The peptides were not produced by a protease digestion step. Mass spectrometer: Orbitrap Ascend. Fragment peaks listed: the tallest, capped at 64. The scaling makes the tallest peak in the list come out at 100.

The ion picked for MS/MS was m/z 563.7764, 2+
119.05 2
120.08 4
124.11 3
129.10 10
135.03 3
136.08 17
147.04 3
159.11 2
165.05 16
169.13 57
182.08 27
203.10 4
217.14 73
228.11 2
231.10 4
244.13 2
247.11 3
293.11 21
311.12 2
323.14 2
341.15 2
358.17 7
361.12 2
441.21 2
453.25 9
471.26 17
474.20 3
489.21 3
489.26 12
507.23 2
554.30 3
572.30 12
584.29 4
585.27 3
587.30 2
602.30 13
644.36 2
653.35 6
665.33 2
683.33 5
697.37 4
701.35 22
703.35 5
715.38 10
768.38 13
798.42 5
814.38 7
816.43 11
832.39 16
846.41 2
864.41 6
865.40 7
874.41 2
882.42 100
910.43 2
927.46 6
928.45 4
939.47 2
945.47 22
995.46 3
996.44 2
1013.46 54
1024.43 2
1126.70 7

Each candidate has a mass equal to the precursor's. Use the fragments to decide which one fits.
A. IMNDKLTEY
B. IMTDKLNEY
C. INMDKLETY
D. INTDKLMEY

The answer is A, IMNDKLTEY. Number of matched b and y ions: 12 for A, 7 for B, 9 for C and 8 for D.

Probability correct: 0.99
What each peak is: {"Y immonium": 136.08, "y1+": 182.08, "TE-CO internal": 203.10, "a2+": 217.14, "TE internal": 231.10, "DK internal": 244.13, "y2-H2O+": 293.11, "y2+": 311.12, "NDK internal": 358.17, "MND internal": 361.12, "NDKL internal": 471.26, "b4+": 474.20, "MNDK internal": 489.21, "y8++": 507.23, "b5-H2O+": 584.29, "b5-NH3+": 585.27, "b5+": 602.30, "y5+": 653.35, "b6-H2O+": 697.37, "b6+": 715.38, "y6+": 768.38, "b7-H2O+": 798.42, "b7+": 816.43, "y7-H2O+": 864.41, "y7-NH3+": 865.40, "y7+": 882.42, "b8-H2O+": 927.46, "b8-NH3+": 928.45, "b8+": 945.47, "y8-NH3+": 996.44, "y8+": 1013.46}